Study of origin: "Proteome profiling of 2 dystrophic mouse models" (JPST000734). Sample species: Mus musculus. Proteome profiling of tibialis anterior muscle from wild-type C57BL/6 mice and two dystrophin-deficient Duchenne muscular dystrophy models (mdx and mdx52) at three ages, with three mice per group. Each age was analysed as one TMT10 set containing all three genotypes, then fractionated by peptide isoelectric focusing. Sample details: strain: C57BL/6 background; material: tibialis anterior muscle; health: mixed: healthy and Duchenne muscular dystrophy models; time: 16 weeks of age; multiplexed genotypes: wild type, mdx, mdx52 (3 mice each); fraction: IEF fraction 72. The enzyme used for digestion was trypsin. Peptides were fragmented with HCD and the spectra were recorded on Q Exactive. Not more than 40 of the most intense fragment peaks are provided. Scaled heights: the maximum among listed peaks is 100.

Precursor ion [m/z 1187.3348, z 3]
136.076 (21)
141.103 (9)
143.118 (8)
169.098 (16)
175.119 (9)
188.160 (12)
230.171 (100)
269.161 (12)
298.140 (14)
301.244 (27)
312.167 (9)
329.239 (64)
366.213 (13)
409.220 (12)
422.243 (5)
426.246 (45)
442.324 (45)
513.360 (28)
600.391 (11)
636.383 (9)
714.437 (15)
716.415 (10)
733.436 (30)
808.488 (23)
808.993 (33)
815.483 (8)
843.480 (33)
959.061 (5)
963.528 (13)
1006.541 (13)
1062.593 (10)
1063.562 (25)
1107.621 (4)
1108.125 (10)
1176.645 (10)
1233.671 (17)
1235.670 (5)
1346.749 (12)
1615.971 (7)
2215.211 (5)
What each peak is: 175.12 y1+ +R, 426.25 y4+ +PPG, 636.38 y6+ +PL, 733.44 y7+ +P, 963.53 y9+ +SE(me), 1062.59 y10+ +V, 1615.97 y13+ +PVK(tmt), 808.49 y13++, 959.06 y16++ +TAE, 1107.62 y19++ +PAE, 329.24 b1+ +(tmt)-V, 442.32 b2+ +L, 513.36 b3+ +A, 600.39 b4+ +S, 714.44 b5+ +N, 843.48 b6+ +E, 1006.54 b7+ +Y, 1063.56 b8+ +G, 1176.65 b9+ +I, 1233.67 b10+ +G, 1346.75 b11+ +L, 312.17 y3-NH3+, 409.22 y4-NH3+, 716.42 y7-NH3+, 301.24 a1+, 815.48 a6+, 141.10 internal PA-CO, 169.10 internal PA, 298.14 internal PAE, 136.08 imm Y, 230.17 whole tag, 808.99 y13++ isotope, 1108.13 y19++ isotope
Peptide candidates:
1) (tmt)-VLASNEYGIGLPAETAEPVK(tmt)VSE(me)PPLPPGR (0.90)
Mods: a TMT 6/10/11-plex tag on the N-terminus, a TMT 6/10/11-plex tag on K20 and methylation on E23; Molecular formula: C156[13C]8H265N37[15N]2O48; Error: +3.4 ppm; Share of listed intensity explained: 92%; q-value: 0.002; Species: Mus musculus; Neutral mass: 3558.983 Da; Order taken from the database: P12-E14, T15-E17, P18-K20, S22-E23, P25-L26, P27-G29